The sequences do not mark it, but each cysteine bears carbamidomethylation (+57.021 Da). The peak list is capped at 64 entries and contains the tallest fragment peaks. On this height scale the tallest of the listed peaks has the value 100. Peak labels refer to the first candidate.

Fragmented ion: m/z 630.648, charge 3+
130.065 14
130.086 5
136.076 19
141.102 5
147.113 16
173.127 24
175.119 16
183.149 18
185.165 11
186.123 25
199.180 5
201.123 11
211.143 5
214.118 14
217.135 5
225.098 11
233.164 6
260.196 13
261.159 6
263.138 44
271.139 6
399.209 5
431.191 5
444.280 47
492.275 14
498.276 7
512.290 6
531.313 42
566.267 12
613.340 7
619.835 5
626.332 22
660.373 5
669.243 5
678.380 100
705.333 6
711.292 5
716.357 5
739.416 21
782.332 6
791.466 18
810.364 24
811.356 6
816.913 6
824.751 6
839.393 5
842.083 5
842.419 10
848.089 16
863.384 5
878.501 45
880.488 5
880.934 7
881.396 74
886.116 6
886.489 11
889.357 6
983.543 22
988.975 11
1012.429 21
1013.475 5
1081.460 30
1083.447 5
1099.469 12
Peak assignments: y1 +K = 147.113 | y2 +I = 260.196 | y4 +PS = 444.280 | y5 +S = 531.313 | y6 +F = 678.380 | y7 +L = 791.466 | y8 +S = 878.501 | y15 2+ = 839.393 | b7 = 810.364 | b8 +A = 881.396 | b9 +M = 1012.429 | b10 +S = 1099.469 | y1-NH3 = 130.086 | y6-H2O = 660.373 | b8-H2O = 863.384 | b10-H2O = 1081.460 | a2 = 185.165 | LS-CO internal = 173.127 | LS internal = 201.123 | SH internal = 225.098 | LF-CO internal = 233.164 | LF internal = 261.159
Potential peptides:
1. VLSHEEDAMSLFSPSIK (prob. 0.99)
Modifications: none
Formula: C83H132N20O28S
Monoisotopic mass: 1888.9241 Da
Intensity explained: 55%
Bond coverage: 10 of 16
Order not shown by the fragments: V1-L2, S3-D7, P14-S15

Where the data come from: Derived from Homo sapiens. The sample: strain: K562; treatment: none (nuclear proteome); extract: nuclear extract, FASP digest; method: label-free, SAX fractionation; fraction: SAX pH 4. Peptides were fragmented with HCD.